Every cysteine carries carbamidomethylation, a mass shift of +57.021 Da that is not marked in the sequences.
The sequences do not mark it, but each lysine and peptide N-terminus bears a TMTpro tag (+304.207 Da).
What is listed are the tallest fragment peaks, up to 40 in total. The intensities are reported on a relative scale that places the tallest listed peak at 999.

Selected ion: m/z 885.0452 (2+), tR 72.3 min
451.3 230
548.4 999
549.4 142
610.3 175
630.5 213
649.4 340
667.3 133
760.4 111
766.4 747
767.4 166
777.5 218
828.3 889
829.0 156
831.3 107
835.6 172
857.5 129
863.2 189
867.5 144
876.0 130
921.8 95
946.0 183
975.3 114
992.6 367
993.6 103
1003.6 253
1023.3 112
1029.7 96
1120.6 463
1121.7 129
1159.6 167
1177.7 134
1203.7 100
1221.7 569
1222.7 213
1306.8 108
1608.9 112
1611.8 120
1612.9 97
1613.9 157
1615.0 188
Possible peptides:
#1 SAFGVILQTPK, confident
Modifications: only the fixed ones; Monoisotopic mass: 1768.0744 Da; Precursor mass error: +0.8 ppm; Bond coverage: 8 of 10; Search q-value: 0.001; Protein's organism: Homo sapiens; Observed mass: 1768.076 Da; Cleavage: one end was not made by the enzyme
Assigned peaks: y1 = 451.3, y2 = 548.4, y2 iso1 = 549.4, b3 = 610.3, y3 = 649.4, b4 = 667.3, y4-NH3 = 760.4, b5 = 766.4, b5 iso1 = 767.4, y4 = 777.5, p-H2O^2 = 876.0, b7 = 992.6, b7 iso1 = 993.6, y6 = 1003.6, b8 = 1120.6, b8 iso1 = 1121.7, y8 = 1159.6, b9-H2O = 1203.7, b9 = 1221.7, b9 iso1 = 1222.7, y9 = 1306.8

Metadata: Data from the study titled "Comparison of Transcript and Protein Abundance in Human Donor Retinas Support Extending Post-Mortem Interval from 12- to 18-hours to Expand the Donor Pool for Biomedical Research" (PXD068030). The analysed material came from Homo sapiens. Experimental condition: material: retina (macular punch inferior to fovea); mixed in multiplex: post-mortem interval 12 h and 18 h, 7 donors; fraction: high pH fraction 35% acetonitrile. Cleavage enzyme: trypsin. Note that the data were acquired on Orbitrap Eclipse with CID fragmentation. The fragment scans are low resolution (about ±0.5 m/z).